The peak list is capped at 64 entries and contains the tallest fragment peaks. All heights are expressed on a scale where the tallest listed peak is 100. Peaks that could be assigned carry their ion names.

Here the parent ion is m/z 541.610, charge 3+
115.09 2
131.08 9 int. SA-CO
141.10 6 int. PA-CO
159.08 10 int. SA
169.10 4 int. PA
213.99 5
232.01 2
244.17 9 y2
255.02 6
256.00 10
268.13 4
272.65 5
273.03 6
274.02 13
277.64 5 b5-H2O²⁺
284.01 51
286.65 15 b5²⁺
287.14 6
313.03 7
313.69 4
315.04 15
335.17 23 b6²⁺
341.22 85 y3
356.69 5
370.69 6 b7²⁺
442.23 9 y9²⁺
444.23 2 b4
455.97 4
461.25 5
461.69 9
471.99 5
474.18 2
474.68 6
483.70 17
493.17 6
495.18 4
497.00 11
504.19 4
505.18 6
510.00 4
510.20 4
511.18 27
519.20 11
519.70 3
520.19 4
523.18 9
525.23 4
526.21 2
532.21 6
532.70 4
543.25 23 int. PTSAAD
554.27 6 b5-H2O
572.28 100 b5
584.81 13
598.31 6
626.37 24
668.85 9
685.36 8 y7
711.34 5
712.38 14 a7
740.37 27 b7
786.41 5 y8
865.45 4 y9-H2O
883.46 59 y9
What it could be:
* ERSAQPAPTSAADPPK	fairly confident
Backbone bonds with an ion: 8 of 15; From protein: Vacuolar protein sorting-associated protein 37D (VPS37D, Q86XT2); Residues: 176-191; Protein's organism: Homo sapiens; Measured neutral mass: 1621.808 Da; Residues whose order the peaks leave open: E1-A4, S10-D13, P15-K16

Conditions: The sample was obtained from Homo sapiens. Cleavage enzyme: trypsin. Fragmentation mode: HCD.